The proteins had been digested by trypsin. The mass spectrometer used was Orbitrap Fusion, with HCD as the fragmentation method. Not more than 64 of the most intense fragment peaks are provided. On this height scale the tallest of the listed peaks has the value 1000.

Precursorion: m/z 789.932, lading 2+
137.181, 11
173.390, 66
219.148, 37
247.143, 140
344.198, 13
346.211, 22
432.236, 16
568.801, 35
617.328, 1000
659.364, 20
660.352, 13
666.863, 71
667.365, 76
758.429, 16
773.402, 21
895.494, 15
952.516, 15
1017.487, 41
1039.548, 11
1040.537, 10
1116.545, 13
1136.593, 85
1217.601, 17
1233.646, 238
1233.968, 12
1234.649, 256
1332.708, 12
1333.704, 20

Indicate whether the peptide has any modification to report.
No, there is none to report.

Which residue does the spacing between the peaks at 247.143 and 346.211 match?
Observed difference: 99.068. Matching residue: valine (V). Residue mass: 99.068.

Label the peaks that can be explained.
219.148 (a2) | 247.143 (b2) | 344.198 (internal FVP) | 346.211 (b3) | 432.236 (y3) | 568.801 (y11^2) | 617.328 (y12^2) | 659.364 (y6) | 666.863 (y13^2) | 667.365 (b13^2) | 758.429 (y7) | 895.494 (y8) | 952.516 (y9) | 1039.548 (y10) | 1136.593 (y11) | 1233.646 (y12) | 1234.649 (y12+i) | 1332.708 (y13) | 1333.704 (b13)

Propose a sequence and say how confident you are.
VFVPPSGHVAGVWAR
How sure: almost certain

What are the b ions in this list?
b2, b3 and b13.

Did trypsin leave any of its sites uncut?
Count: 0.